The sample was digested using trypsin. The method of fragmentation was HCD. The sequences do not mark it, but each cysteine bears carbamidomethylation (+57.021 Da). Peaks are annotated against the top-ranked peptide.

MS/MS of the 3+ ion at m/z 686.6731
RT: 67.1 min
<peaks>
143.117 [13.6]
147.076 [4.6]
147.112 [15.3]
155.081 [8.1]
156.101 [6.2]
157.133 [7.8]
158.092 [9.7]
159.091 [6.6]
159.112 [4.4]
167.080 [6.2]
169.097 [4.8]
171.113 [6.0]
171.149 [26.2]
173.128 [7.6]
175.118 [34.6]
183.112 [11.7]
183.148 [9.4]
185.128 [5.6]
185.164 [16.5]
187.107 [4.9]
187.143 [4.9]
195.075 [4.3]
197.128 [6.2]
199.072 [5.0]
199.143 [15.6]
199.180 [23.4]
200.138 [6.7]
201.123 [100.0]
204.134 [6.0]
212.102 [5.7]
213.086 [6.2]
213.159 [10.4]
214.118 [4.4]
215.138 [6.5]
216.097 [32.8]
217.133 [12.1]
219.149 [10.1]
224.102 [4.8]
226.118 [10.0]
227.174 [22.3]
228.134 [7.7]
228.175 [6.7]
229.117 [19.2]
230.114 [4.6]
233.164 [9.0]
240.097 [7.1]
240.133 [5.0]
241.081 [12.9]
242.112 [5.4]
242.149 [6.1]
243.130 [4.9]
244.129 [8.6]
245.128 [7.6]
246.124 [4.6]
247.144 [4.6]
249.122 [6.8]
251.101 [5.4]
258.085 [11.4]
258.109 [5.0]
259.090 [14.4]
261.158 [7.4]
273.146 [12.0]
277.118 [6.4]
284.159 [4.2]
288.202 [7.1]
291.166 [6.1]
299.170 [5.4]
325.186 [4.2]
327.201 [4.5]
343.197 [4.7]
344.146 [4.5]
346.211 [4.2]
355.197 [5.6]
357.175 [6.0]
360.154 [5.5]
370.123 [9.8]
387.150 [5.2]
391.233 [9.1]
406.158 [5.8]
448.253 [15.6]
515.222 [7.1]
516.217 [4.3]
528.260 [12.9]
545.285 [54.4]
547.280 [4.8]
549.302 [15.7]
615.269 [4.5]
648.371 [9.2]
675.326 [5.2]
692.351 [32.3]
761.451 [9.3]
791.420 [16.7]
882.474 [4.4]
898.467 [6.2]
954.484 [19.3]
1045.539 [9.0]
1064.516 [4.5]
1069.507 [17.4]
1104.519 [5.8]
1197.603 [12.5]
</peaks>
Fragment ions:
* 175.118 = y(1) +R
* 288.202 = y(2) +L
* 545.285 = y(4) +PC
* 273.146 = y(4)++
* 692.351 = y(5) +F
* 791.420 = y(6) +V
* 954.484 = y(7) +Y
* 1069.507 = y(8) +D
* 1197.603 = y(9) +K
* 229.117 = b(2) +DL
* 357.175 = b(3) +Q
* 1104.519 = b(9)
* 158.092 = y(1)-NH3
* 528.260 = y(4)-NH3
* 675.326 = y(5)-NH3
* 201.123 = a(2)
* 343.197 = int(VKD)
* 387.150 = int(QEE)
* 406.158 = int(EEF)
Hits:
1) DLQEEFVKDYVFPCLR (confident)
Molecular formula: C94H140N22O28S; Calculated monoisotopic mass: 2056.9928 Da; Error: +2.3 ppm; Observed mass: 2056.997 Da; Residues the ladder does not order: D1-L2, E4-V7, P13-C14